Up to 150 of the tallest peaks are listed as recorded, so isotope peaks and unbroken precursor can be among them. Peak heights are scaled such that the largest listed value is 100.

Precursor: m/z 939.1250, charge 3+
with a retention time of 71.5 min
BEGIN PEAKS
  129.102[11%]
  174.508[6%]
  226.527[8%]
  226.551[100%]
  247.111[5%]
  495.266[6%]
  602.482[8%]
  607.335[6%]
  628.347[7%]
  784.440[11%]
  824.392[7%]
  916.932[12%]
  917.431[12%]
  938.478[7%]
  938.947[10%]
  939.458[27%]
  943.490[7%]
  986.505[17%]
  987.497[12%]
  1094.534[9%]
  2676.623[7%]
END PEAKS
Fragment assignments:
y5 628.347
y7 +GV 784.440
y9 +SD 986.505
y11(2+) +KV 607.335
b21(2+) 1094.534
Top hit: DKDGNVTGETEEVIDKVSDGVPNEIR
Conf.: 60%
Other contenders: none close
Measured neutral mass: 2814.353 Da

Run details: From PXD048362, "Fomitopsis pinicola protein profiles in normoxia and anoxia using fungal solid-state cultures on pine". The sample was sourced from Fomitopsis pinicola. Digestion of the proteins employed trypsin. Mass spectrometer used: Orbitrap Exploris 480.